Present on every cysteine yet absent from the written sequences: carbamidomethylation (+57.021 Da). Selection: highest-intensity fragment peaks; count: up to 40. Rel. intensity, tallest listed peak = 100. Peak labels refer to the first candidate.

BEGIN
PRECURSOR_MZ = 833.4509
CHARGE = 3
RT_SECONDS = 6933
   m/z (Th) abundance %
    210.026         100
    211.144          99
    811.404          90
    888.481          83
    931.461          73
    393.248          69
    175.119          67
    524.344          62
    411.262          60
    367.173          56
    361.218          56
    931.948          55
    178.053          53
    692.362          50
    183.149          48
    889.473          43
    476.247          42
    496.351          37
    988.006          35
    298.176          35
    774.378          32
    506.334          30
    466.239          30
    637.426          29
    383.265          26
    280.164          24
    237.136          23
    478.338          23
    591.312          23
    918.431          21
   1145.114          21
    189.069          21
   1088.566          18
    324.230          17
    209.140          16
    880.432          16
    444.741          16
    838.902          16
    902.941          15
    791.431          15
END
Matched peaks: {"y_1": 175.119, "a_2": 183.149, "b_2": 211.144, "internal PLS-H2O": 280.164, "internal PLS": 298.176, "b_3": 324.230, "a_4": 383.265, "b_4-H2O": 393.248, "b_4": 411.262, "a_5": 496.351, "b_5-H2O": 506.334, "b_5": 524.344, "b_6": 637.426, "y_13²⁺": 774.378, "y_14²⁺": 838.902, "y_15²⁺": 902.941, "y_7": 918.431, "y_16²⁺": 931.461, "y_17²⁺": 988.006}
Match: LPLSLIGKEPSFAARPCLNCVR (probable, 90%)
Modifications: only the fixed ones | Chemical formula: C110H184N32O30S2 | Monoisotopic mass: 2497.3298 Da | Share of listed intensity explained: 48% | Backbone bonds with an ion: 10 of 21 | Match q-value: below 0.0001 | From protein: Uncharacterized protein (LtaPh_3408100, A0A640KRK2) | Residues: 72-93 | Organism: Leishmania tarentolae | Neutral mass: 2497.331 Da

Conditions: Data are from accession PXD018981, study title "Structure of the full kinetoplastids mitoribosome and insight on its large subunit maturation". Organisms in this study: Leishmania tarentolae and Trypanosoma cruzi cruzi. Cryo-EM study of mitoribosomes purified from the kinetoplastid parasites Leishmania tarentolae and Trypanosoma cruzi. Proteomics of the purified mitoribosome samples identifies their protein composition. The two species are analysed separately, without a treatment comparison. Protein cleavage by trypsin. Recorded with HCD fragmentation (instrument: Q Exactive).